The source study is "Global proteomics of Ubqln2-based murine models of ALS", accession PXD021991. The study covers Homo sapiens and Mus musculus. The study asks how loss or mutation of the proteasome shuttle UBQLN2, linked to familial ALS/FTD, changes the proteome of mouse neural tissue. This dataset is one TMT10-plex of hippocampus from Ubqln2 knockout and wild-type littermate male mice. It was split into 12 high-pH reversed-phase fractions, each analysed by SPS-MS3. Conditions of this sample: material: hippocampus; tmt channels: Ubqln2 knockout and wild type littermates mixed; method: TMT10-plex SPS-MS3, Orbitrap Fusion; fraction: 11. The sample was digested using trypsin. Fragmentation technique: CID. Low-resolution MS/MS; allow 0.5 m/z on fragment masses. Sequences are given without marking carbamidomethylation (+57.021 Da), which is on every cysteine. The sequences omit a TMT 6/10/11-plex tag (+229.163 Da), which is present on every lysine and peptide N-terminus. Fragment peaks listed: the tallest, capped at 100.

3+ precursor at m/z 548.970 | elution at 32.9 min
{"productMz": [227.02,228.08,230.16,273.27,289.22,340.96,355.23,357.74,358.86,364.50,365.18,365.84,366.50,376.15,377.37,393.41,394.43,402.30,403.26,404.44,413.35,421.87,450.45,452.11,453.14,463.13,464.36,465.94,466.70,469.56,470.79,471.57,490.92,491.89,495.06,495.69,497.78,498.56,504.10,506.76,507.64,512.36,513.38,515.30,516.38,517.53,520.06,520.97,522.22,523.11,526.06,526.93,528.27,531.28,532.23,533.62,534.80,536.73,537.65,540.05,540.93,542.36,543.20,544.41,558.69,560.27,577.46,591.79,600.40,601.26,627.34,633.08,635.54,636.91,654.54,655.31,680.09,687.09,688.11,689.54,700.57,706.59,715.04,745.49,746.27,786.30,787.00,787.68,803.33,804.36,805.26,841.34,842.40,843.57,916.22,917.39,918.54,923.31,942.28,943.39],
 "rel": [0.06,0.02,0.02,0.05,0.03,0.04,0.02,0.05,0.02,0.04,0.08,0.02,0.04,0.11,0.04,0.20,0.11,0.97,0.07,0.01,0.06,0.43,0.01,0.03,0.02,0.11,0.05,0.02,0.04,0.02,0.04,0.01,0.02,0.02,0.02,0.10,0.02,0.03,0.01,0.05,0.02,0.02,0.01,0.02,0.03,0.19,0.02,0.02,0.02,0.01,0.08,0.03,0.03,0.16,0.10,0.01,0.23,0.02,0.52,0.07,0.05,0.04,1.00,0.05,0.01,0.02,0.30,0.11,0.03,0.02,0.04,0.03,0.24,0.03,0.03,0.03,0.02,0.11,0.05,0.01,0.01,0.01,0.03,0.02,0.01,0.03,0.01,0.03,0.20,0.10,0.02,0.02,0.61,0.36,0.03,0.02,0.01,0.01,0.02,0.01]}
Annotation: 376.15 = y1 | 402.30 = y5++ | 421.87 = b5++ | 463.13 = y2 | 534.80 = b7++ | 543.20 = precursor-H2O+++ | 591.79 = b8++ | 600.40 = b3 | 635.54 = b9++ | 803.33 = y5 | 804.36 = y5 M+1 | 842.40 = b5 | 843.57 = b5 M+1
Peptide call: IQENQPENSK
Estimated confidence: 0.99
Chemical formula: C64[13C]8H119N17[15N]2O24 | Calculated mass: 1643.8884 Da | Bonds covered: 5 of 9 | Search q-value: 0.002 | Order not shown by the fragments: I1-E3, N4-Q5, P6-E7